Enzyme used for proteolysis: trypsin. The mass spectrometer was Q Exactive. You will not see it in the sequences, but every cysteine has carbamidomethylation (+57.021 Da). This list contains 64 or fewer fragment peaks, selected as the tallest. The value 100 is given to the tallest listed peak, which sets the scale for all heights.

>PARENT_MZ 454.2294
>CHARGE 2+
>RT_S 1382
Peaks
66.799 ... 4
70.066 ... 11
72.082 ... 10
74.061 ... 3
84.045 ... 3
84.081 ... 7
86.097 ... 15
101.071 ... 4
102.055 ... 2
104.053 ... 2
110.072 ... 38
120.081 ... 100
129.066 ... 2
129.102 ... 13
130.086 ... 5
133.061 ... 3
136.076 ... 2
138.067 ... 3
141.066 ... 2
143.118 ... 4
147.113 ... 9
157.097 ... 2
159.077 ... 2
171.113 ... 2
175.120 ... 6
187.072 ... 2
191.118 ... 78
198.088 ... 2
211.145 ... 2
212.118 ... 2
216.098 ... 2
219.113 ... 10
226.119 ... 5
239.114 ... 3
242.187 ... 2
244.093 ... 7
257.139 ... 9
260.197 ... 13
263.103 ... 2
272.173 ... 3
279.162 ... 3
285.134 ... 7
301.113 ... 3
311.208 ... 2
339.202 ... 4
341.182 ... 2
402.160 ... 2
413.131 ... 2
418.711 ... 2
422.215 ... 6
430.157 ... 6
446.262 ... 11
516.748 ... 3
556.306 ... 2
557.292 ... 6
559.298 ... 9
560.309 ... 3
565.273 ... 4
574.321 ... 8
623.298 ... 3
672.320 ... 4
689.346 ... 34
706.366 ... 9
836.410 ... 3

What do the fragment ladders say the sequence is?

Given a precursor m/z of 454.2294 and a charge of 2+, the neutral mass equals 906.444 Da.

y fragments, read from the C-terminus, starting with one water and one proton (19.018):
y1 147.113: +128.095 = K
y2 260.197: +113.084 = L/I
y ion 446.262: +186.065 = a gap, perhaps W, or A + D, or E + G
y ion 574.321: +128.059 = Q
y ion 689.346: +115.025 = a mass that would fit D
y ion 836.410: +147.064 = F
From the last y ion to the intact peptide (MH+): 71.04 = A

Partial sequence: AF<gap 115.025>Q<gap 186.065>LK. L is written for L/I.

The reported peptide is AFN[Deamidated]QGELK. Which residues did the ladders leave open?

115.025: N[Deamidated], 115.027 by calculation
186.065: GE, 186.064 by calculation
Peptide mass: 906.445 Da (calculated).

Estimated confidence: 0.99
Fragment matches: 84.045 imm. E-H2O, 84.081 imm. K-NH3, 86.097 imm. L/I, 101.071 imm. Q, 102.055 imm. E, 120.081 imm. F, 129.102 y1-H2O+, 130.086 y1-NH3+, 147.113 y1+, 159.077 int GE-CO, 187.072 int GE, 191.118 a2+, 216.098 int N[Deamidated]Q-CO, 219.113 b2+, 242.187 y2-H2O+, 244.093 int N[Deamidated]Q, 260.197 y2+, 263.103 int FN[Deamidated], 301.113 int N[Deamidated]QG, 418.711 y7++, 430.157 int N[Deamidated]QGE, 446.262 y4+, 556.306 y5-H2O+, 557.292 y5-NH3+, 574.321 y5+, 672.320 y6-NH3+, 689.346 y6+, 836.410 y7+